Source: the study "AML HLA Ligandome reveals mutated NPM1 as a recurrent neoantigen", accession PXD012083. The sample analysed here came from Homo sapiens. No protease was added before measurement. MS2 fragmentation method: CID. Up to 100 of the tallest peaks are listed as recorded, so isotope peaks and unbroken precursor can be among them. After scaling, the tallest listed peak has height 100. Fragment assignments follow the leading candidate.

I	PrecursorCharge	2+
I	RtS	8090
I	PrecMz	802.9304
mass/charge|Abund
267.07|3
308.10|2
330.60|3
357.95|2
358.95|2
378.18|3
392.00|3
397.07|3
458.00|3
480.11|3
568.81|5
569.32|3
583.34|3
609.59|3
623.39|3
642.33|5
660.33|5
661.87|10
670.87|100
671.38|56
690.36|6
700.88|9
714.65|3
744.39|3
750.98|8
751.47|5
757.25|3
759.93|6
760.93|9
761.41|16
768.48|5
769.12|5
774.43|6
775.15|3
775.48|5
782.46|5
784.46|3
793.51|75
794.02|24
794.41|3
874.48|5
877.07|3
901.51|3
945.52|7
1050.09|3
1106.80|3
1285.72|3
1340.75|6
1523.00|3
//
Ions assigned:
* 690.36 = y6
* 761.41 = y7
* 874.48 = y8
* 945.52 = y9
* 1340.75 = y13
* 670.87 = y13++
* 660.33 = b6
* 1285.72 = b12
* 700.88 = b13++
* 744.39 = b14++
* 661.87 = y13-H2O++
* 642.33 = b6-H2O
* 794.41 = parent-NH3++
* 671.38 = y13++ isotope
Peptide candidates:
- TYPQGLALAKEIDSV - 0.99
Modified residues: none | Formula: C72H117N17O24 | Precursor mass error: +0.3 ppm | Share of listed intensity explained: 51% | Bond coverage: 8 of 14 | From protein: Ras-related C3 botulinum toxin substrate 2 (RAC2, P15153) | Location: 138-152 | Species: Homo sapiens | Observed mass: 1603.846 Da